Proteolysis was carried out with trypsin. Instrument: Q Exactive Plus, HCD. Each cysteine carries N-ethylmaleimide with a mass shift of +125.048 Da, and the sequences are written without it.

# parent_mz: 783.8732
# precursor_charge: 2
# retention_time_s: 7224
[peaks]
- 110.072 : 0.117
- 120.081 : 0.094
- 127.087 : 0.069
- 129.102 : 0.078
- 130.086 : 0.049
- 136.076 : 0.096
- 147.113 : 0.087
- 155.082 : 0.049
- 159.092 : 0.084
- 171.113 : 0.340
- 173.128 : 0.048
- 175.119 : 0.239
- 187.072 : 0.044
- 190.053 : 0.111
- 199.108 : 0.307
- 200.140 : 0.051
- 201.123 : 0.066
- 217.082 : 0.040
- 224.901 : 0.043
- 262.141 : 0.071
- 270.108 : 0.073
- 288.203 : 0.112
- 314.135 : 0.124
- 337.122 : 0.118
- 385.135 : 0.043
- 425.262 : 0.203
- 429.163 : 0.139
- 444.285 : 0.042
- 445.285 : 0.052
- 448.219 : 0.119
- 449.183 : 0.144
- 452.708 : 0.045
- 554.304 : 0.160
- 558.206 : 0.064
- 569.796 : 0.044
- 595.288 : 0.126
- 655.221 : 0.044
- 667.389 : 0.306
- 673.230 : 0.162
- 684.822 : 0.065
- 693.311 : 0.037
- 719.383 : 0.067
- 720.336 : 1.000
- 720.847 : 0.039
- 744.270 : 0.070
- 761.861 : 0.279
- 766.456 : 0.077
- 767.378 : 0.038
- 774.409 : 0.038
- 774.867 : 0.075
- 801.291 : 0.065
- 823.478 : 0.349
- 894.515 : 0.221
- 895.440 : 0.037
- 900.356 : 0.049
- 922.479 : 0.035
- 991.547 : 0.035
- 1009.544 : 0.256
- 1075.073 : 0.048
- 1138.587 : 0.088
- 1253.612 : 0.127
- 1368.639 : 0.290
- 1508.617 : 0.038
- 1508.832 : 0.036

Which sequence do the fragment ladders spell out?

The precursor is at m/z 783.8732, its charge is 2+, and its neutral mass is 1565.732 Da.

Beginning at water plus a proton (19.018), read the y ions from the C-terminus:
y1 175.119: +156.101 = R
y2 288.203: +113.084 = L/I
y3 425.262: +137.059 = H
y4 554.304: +129.042 = E
y5 667.389: +113.085 = L/I
y6 766.456: +99.067 = V
y7 823.478: +57.022 = G
y8 894.515: +71.037 = A
y9 1009.544: +115.029 = D
y10 1138.587: +129.043 = E
y11 1253.612: +115.025 = D
y12 1368.639: +115.027 = D
Final y -> MH+: 198.10 = a gap that fits P + T (order open)

b series, read from the N-terminus, starting from a proton (1.007):
b2 199.108: +198.101 = a gap that fits P + T (order open)
b3 314.135: +115.027 = D
b4 429.163: +115.028 = D
b5 558.206: +129.043 = E
b6 673.230: +115.024 = D
b7 744.270: +71.040 = A
b8 801.291: +57.021 = G
b9 900.356: +99.065 = V

These singly charged ions give only part of the sequence: <gap 198.101>DDEDAGVLEHLR. L stands for leucine or isoleucine, which have the same mass.

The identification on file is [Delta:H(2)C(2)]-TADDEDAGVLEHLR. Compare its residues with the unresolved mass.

198.101 Da is [Delta:H(2)C(2)]-TA, whose residues add up to 198.100.
Total: 1565.732 Da calculated, 1565.732 Da from the precursor.

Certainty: strong, 85%
Interpreted peaks:
m/z 175.12: y1
m/z 288.20: y2
m/z 425.26: y3
m/z 554.30: y4
m/z 667.39: y5
m/z 766.46: y6
m/z 823.48: y7
m/z 894.52: y8
m/z 1009.54: y9
m/z 1138.59: y10
m/z 569.80: y10++
m/z 1253.61: y11
m/z 1368.64: y12
m/z 684.82: y12++
m/z 720.34: y13++
m/z 199.11: b2
m/z 314.14: b3
m/z 429.16: b4
m/z 558.21: b5
m/z 673.23: b6
m/z 744.27: b7
m/z 801.29: b8
m/z 900.36: b9
m/z 655.22: b6-H2O
m/z 171.11: a2
m/z 774.87: precursor-H2O++
m/z 187.07: internal AD
m/z 110.07: H immonium